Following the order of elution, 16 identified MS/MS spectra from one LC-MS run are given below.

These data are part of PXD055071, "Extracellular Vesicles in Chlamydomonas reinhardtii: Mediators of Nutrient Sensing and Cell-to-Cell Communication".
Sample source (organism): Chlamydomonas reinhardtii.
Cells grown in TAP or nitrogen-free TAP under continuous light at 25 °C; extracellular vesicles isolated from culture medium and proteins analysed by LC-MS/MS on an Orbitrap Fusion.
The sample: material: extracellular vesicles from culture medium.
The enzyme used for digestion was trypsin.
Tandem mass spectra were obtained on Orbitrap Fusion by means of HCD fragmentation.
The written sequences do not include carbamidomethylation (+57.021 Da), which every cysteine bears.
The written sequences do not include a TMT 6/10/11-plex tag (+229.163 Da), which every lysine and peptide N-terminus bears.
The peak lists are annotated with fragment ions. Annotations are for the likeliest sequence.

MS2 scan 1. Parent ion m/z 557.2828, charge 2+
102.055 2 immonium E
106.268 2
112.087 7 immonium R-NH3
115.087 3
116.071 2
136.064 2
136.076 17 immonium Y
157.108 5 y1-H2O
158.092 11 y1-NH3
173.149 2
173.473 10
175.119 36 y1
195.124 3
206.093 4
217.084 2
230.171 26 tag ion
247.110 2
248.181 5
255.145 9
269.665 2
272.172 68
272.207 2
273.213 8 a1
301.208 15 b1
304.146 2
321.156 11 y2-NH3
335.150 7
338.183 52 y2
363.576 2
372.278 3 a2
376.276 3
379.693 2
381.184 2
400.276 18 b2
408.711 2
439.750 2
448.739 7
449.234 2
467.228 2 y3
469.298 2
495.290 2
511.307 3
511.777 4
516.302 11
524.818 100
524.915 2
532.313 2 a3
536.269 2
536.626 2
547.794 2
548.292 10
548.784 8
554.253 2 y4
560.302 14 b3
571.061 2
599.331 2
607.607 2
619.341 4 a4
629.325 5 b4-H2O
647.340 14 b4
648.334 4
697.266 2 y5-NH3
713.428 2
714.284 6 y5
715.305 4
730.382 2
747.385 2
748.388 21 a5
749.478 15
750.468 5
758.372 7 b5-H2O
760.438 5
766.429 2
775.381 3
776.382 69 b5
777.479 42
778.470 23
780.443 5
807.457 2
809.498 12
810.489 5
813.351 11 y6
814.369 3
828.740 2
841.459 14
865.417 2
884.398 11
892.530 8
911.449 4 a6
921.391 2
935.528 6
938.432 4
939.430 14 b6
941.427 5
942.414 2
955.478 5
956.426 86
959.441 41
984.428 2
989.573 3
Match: AVCSEYR
Reliability: 99%
Intensity explained: 38%
Measured neutral mass: 1112.551 Da

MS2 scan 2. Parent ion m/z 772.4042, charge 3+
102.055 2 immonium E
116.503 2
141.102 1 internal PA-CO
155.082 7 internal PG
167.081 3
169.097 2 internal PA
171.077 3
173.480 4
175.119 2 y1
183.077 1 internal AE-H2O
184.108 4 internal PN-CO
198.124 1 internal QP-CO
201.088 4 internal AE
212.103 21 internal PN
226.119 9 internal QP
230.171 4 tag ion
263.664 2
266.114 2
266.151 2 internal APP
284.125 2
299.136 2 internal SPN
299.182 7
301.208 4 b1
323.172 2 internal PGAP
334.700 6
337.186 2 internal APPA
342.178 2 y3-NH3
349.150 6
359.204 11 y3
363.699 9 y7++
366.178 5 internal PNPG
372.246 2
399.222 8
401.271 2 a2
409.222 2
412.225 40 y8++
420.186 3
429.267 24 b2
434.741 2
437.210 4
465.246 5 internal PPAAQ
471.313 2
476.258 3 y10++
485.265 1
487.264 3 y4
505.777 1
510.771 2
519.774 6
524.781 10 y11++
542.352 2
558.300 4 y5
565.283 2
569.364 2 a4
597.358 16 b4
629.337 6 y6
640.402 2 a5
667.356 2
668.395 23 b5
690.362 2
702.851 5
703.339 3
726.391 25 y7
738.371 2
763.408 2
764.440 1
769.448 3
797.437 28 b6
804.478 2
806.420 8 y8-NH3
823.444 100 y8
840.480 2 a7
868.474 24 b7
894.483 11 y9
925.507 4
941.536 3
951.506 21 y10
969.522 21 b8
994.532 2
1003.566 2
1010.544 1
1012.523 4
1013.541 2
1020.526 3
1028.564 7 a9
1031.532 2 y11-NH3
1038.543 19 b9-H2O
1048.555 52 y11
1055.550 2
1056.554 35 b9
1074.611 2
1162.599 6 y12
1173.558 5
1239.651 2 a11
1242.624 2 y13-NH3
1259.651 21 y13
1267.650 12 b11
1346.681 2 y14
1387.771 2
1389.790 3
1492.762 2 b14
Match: AQPAAEATSPNPGAPPAAQPSR
Reliability: 99%
Intensity explained: 83%
Measured neutral mass: 2314.191 Da

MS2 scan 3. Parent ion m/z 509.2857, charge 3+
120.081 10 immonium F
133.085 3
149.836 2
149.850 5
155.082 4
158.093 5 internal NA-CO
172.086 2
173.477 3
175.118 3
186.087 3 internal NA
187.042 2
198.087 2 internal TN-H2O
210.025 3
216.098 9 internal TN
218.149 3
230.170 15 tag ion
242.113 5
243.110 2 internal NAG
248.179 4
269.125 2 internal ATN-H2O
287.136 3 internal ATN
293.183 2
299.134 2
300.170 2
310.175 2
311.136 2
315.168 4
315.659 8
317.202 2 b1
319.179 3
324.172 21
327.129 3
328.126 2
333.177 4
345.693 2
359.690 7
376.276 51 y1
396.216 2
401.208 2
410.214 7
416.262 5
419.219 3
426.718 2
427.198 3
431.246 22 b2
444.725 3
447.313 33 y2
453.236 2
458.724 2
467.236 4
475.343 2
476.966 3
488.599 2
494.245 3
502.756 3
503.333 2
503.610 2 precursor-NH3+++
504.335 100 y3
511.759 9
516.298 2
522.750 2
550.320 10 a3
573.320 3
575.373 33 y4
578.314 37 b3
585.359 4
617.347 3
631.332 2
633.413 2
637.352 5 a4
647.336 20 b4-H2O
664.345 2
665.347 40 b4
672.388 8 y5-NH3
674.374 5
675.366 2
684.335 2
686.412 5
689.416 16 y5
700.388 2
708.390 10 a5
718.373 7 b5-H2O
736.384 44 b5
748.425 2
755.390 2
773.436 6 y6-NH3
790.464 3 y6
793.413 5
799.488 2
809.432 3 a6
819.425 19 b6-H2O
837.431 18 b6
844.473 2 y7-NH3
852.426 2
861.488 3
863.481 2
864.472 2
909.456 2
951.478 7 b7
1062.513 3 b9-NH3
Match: SNFSATNAGAK
Reliability: 99%
Intensity explained: 72%
Measured neutral mass: 1524.835 Da

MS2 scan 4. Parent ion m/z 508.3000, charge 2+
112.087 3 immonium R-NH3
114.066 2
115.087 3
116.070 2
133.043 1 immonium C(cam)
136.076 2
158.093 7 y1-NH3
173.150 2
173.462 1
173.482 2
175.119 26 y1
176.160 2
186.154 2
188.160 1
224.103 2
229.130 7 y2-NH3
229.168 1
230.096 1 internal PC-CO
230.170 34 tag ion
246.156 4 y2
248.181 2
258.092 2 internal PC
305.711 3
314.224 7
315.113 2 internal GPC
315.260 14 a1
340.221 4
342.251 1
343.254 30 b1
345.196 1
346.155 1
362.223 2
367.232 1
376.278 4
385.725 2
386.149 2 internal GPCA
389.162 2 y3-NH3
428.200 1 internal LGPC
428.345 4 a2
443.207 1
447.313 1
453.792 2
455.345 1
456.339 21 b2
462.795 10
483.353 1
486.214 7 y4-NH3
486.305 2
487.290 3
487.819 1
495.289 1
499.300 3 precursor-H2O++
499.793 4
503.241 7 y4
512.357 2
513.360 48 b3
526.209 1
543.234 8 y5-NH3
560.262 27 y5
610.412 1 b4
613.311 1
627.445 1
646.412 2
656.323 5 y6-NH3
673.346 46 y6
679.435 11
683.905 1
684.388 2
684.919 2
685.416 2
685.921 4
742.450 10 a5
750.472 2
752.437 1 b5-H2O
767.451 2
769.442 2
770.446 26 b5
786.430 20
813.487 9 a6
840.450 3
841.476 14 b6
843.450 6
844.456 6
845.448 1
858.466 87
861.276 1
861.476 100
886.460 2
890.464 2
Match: LLGPCAR
Reliability: 99%
Intensity explained: 52%
Measured neutral mass: 1014.585 Da

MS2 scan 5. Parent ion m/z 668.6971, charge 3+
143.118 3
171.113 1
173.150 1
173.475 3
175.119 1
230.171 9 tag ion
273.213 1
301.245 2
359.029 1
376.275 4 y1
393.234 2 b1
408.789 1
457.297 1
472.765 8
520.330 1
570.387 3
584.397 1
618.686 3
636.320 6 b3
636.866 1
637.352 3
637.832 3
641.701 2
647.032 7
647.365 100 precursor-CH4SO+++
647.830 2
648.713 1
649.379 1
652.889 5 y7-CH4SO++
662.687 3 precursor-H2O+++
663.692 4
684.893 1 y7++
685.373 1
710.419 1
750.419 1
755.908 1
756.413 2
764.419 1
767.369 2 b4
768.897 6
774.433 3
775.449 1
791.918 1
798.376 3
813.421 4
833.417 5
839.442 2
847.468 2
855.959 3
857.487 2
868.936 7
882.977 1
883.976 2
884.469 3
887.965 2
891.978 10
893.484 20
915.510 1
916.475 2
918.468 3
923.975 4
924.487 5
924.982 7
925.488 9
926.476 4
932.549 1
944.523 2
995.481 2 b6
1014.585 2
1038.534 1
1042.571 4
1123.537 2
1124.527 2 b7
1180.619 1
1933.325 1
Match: YQDMVEEM[Oxidation]KK
Reliability: 90%
Intensity explained: 42%
Measured neutral mass: 2003.069 Da

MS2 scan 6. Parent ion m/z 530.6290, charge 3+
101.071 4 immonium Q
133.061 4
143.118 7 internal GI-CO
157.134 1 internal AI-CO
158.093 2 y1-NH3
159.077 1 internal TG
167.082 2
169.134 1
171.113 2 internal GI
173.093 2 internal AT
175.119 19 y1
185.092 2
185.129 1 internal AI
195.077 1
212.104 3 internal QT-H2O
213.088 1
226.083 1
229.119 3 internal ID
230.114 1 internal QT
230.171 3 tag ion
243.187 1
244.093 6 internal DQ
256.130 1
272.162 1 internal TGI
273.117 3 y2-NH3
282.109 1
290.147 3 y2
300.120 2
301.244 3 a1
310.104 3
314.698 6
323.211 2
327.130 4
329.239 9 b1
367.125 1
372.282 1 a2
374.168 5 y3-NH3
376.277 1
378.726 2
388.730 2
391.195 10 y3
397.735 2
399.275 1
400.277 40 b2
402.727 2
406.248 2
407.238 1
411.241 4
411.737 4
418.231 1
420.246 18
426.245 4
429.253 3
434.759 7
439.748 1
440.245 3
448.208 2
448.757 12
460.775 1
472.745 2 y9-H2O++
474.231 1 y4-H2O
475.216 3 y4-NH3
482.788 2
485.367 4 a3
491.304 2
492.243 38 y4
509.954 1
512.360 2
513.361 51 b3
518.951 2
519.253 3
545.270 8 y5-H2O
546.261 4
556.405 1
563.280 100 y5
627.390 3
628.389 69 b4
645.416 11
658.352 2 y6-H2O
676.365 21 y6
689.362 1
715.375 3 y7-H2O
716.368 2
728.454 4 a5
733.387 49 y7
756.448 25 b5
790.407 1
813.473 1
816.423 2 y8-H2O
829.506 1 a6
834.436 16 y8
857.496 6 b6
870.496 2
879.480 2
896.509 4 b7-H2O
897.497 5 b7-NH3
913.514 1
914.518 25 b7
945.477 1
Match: VAIDQTGIATTDR
Reliability: 99%
Intensity explained: 79%
Measured neutral mass: 1588.865 Da

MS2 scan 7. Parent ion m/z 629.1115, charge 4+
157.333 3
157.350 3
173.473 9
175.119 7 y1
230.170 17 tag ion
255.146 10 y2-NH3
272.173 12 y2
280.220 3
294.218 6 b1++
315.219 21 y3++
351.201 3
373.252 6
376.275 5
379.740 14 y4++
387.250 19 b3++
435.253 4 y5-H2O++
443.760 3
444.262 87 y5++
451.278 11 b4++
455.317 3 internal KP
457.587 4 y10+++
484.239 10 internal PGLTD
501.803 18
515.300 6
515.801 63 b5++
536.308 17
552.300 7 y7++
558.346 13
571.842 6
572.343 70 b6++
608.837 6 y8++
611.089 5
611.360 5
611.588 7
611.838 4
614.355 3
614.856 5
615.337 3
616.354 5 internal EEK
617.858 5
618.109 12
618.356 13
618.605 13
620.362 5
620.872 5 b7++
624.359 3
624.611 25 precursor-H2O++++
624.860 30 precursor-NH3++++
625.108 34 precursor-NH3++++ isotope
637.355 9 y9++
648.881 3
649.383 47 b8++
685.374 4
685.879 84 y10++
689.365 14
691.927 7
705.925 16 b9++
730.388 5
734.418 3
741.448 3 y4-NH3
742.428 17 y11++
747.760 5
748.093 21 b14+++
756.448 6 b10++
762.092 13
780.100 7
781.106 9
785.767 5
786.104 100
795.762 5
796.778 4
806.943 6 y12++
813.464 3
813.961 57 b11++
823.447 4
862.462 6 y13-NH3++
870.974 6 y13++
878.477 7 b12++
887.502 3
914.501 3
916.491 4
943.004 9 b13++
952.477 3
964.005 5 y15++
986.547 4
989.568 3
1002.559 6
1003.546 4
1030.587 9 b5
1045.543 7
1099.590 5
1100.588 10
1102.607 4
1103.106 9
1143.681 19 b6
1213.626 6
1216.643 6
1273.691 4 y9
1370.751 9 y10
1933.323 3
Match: KGEQELPGLTDEEKPR
Reliability: 99%
Intensity explained: 64%
Measured neutral mass: 2512.417 Da

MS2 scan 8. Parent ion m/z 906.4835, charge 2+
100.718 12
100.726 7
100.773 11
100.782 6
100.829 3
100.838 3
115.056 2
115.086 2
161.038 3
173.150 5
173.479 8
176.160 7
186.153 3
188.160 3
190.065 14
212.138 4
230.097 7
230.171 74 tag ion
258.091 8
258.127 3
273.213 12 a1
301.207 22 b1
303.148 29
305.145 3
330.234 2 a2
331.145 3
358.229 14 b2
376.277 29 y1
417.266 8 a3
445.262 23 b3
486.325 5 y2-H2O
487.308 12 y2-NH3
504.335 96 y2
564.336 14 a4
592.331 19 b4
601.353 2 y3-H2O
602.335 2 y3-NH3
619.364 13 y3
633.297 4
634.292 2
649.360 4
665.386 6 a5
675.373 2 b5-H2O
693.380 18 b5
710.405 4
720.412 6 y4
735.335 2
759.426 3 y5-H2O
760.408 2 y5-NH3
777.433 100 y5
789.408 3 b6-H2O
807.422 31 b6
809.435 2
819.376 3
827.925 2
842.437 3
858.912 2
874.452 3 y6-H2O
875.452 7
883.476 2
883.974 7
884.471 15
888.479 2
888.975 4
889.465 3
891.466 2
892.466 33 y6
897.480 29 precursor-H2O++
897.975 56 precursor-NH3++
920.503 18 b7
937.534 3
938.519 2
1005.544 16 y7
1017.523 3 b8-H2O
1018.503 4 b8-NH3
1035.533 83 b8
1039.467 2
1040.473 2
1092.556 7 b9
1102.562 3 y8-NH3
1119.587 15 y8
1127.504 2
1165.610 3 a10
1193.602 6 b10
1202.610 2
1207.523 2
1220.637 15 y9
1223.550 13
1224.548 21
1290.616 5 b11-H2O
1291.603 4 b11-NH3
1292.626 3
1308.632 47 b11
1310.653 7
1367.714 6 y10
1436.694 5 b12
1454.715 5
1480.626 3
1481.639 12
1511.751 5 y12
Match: AGSFTNLDGTDQK
Reliability: 99%
Intensity explained: 75%
Measured neutral mass: 1810.952 Da

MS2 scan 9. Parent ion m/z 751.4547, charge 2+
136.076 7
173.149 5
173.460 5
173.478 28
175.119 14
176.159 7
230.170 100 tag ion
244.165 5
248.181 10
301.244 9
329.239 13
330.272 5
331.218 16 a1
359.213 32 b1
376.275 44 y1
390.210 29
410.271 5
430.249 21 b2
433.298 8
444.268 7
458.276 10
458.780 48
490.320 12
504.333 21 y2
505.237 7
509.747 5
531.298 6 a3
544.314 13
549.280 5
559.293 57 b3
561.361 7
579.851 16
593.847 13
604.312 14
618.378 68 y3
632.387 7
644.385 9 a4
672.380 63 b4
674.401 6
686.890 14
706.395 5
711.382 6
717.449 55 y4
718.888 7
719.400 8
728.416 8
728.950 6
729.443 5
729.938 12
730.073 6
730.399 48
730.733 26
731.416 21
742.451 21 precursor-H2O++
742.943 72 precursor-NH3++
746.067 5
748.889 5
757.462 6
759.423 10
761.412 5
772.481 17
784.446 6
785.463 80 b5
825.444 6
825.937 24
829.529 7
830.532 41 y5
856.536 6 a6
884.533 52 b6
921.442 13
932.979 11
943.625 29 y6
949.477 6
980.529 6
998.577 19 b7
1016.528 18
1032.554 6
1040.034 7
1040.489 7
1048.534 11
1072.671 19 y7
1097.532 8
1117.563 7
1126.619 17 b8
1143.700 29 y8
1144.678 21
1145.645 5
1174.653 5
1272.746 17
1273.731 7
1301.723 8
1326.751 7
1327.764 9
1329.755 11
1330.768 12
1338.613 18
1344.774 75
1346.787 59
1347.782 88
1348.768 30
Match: EAELLVNQK
Reliability: 99%
Intensity explained: 45%
Measured neutral mass: 1500.895 Da

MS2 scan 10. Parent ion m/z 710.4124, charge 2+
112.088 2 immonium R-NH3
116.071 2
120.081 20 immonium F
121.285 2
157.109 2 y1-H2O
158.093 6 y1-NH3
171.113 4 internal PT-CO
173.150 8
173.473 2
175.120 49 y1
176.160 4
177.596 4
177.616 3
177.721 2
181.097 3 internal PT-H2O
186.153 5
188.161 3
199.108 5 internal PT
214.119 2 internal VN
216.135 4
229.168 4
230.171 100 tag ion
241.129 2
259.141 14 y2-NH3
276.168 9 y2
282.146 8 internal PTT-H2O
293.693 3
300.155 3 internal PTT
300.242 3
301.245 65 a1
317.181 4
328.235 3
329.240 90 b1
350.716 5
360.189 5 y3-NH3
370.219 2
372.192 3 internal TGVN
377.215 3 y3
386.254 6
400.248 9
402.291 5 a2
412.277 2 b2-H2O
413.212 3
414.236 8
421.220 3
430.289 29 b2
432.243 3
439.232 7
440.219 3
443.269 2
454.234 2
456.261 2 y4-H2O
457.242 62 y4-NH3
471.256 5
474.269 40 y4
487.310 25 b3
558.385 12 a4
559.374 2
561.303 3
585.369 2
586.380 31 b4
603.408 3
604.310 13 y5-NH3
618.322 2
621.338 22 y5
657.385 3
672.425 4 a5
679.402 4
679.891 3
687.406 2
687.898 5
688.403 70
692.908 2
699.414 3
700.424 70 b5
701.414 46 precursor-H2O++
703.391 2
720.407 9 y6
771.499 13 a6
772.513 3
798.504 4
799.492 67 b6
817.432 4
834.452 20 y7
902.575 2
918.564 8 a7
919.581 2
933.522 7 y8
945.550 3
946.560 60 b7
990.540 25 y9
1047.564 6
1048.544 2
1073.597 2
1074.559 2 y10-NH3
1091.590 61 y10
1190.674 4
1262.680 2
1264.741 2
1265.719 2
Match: VTGVNVFPTTR
Reliability: 99%
Intensity explained: 80%
Measured neutral mass: 1418.810 Da

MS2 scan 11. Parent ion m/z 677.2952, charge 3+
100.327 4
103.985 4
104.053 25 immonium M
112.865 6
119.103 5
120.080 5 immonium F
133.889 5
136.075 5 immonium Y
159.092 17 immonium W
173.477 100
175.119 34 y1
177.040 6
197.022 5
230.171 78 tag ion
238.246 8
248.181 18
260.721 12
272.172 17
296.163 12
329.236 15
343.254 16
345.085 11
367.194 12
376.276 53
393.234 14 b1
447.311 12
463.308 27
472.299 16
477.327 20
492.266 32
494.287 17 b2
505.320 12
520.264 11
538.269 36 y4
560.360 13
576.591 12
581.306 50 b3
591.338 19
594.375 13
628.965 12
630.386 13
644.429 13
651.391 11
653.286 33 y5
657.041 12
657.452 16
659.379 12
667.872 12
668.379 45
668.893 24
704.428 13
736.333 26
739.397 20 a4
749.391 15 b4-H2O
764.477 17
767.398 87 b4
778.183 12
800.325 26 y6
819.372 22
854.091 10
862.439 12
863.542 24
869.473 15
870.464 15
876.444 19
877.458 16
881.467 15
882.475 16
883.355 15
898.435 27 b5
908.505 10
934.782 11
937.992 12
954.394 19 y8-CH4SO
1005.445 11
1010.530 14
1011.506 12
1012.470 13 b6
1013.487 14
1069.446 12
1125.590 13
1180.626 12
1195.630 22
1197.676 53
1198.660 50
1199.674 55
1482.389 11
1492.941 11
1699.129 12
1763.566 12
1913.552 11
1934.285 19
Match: YTSWMNAM[Oxidation]M[Oxidation]DSFER
Reliability: 98%
Intensity explained: 29%
Measured neutral mass: 2028.864 Da

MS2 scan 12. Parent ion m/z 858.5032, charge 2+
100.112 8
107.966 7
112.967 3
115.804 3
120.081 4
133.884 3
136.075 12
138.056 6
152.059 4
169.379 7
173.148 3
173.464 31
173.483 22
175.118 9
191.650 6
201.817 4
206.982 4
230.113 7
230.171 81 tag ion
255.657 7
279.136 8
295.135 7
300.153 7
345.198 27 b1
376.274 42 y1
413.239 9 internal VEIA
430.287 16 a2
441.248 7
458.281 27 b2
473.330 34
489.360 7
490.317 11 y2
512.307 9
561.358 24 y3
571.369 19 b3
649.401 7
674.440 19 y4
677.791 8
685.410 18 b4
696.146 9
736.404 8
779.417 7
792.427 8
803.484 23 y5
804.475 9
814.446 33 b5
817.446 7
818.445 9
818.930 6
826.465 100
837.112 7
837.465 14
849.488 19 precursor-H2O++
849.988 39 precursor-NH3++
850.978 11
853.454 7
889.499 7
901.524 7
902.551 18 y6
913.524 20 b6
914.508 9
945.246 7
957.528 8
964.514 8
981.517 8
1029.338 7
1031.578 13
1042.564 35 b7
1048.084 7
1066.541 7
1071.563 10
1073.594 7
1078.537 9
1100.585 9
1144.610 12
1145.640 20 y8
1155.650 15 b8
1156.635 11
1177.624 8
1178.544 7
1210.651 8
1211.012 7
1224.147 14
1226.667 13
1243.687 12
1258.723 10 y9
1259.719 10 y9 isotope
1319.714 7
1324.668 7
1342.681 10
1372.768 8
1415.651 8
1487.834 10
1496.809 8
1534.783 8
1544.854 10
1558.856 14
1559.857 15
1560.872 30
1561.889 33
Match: DILNEVEIANK
Reliability: 99%
Intensity explained: 39%
Measured neutral mass: 1714.992 Da

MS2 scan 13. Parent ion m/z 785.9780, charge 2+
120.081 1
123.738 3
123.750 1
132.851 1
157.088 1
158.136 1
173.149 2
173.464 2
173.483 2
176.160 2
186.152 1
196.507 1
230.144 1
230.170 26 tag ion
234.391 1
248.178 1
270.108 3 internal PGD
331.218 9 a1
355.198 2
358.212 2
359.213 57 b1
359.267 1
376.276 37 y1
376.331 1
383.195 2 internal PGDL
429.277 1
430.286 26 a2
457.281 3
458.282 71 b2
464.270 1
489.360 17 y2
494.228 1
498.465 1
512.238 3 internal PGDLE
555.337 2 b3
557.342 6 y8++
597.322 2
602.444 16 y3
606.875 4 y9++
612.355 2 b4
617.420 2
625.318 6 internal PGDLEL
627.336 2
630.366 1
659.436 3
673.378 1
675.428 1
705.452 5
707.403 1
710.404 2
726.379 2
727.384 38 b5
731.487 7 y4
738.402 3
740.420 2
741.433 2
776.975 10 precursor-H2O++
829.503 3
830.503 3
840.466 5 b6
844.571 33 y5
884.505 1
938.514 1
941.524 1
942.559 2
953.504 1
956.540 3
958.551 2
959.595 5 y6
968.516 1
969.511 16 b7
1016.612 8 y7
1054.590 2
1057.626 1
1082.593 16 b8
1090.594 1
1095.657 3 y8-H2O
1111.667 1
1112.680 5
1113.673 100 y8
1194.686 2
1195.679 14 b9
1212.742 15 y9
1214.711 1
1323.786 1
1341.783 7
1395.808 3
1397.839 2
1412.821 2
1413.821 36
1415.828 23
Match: EVPGDLELIK
Reliability: 99%
Intensity explained: 77%
Measured neutral mass: 1569.941 Da

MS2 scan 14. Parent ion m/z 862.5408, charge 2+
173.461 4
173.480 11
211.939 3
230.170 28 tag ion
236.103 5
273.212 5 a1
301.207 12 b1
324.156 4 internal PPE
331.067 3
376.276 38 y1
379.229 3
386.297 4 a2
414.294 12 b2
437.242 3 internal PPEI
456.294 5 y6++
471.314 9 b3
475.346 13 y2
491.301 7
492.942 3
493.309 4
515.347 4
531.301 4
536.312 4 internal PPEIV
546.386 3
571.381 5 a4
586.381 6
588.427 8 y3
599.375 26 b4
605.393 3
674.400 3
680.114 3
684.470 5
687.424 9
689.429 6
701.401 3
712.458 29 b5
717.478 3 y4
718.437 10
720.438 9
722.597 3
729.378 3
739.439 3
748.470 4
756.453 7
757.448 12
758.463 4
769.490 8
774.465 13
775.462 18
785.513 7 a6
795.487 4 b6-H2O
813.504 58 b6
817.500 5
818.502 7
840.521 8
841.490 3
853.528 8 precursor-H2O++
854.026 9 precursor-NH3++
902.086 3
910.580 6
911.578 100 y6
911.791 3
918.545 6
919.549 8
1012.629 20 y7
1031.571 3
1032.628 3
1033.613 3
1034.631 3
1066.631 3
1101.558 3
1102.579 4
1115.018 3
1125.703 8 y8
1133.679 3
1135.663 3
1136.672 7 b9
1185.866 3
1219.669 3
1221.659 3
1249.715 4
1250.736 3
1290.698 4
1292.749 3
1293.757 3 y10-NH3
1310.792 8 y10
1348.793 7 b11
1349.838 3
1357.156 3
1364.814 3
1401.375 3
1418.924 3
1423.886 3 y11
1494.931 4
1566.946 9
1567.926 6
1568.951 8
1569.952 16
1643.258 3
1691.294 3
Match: ALGQLTPPEIVK
Reliability: 99%
Intensity explained: 56%
Measured neutral mass: 1723.067 Da

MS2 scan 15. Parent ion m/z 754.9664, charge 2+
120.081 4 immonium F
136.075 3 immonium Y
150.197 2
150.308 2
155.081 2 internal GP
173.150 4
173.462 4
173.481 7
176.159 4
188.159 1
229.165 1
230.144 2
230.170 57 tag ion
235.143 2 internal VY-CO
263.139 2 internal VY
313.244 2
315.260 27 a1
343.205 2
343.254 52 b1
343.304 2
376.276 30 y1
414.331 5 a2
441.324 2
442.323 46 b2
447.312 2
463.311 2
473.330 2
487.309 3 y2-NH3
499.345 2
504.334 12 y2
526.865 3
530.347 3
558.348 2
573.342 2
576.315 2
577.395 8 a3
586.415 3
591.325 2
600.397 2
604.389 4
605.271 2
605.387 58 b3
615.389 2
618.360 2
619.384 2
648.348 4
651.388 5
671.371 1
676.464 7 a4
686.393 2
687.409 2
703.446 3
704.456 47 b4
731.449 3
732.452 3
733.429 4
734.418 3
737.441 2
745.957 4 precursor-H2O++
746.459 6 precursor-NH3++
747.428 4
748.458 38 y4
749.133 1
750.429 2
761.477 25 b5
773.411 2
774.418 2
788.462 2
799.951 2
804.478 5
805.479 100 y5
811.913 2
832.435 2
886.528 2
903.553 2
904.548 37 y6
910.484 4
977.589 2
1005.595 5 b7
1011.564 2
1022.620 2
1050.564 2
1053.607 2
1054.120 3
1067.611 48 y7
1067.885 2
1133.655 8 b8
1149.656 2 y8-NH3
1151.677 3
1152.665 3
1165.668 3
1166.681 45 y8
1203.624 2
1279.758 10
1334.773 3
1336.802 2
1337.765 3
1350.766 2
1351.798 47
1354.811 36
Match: IVYVGPFQK
Reliability: 99%
Intensity explained: 72%
Measured neutral mass: 1507.918 Da

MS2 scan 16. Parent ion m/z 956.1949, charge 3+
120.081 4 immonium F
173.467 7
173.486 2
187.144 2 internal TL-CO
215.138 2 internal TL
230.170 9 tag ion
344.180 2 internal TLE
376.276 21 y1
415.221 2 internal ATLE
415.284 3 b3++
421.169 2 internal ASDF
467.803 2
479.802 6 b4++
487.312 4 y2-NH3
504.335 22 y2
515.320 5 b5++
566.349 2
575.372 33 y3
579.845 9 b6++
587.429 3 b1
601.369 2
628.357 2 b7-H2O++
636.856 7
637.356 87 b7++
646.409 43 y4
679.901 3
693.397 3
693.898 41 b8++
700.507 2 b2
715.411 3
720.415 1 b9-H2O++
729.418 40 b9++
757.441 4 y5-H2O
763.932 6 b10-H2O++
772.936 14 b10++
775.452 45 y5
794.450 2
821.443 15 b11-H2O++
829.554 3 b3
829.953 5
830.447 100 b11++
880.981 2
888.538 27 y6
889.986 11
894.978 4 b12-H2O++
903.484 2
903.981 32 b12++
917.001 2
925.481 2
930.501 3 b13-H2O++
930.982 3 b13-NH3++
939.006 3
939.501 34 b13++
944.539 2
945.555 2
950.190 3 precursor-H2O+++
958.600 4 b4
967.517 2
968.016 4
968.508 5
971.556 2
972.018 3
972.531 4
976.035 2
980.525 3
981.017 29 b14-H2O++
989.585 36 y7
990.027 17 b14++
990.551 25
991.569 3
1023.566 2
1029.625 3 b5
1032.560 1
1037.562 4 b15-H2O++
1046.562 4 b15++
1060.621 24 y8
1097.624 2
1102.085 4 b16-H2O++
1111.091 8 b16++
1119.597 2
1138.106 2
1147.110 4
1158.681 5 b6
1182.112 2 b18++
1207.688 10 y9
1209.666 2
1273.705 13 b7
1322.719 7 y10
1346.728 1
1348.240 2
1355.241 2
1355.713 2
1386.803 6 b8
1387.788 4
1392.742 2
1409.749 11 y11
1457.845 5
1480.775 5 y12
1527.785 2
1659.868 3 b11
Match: KLEEAEDLASDFATLEAAQK
Reliability: 99%
Intensity explained: 85%
Measured neutral mass: 2865.563 Da